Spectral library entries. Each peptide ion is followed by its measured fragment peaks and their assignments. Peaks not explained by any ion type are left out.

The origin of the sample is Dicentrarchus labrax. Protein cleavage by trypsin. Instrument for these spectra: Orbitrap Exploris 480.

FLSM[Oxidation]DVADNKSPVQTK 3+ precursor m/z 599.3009
120.081 999 imm. F
129.102 509 y1-H2O
130.086 123 y1-NH3
143.118 47 internal VA-CO
147.113 237 y1
171.113 36 internal VA
233.165 709 a2
235.075 63 internal SM[Oxidation]
248.160 100 y2
261.160 160 b2
350.102 132 internal SM[Oxidation]D
358.212 48 y3-H2O
376.219 158 y3
451.259 55 y8++
544.296 35 y10++
572.341 218 y5
593.824 62 y11++
651.341 120 y12++
659.374 189 y6
724.860 62 y13++
736.374 220 y14-CH4SO++
768.373 297 y14++
787.470 42 y7
816.400 37 b15-H2O++
824.920 41 y15++
825.420 61 y15++ 13C
901.517 63 y8
1016.541 83 y9
1087.573 163 y10
1301.662 51 y12
Probability correct: 0.99

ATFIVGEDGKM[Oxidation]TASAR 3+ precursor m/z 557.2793
120.081 999 imm. F
145.097 200 a2
173.091 164 b2
175.119 397 y1
230.113 140 internal ASA
302.150 362 b3-H2O
419.217 190 y8++
444.733 121 y9-CH4SO++
476.729 231 y9++
505.273 118 y5
537.762 231 y11-CH4SO++
569.761 355 y11++
587.300 261 y12-CH4SO++
610.299 113 y12-H2O++
619.297 465 y12++
652.306 127 y6
675.839 130 y13++
837.426 103 y8
952.449 130 y9
1138.526 111 y11
Probability correct: 0.99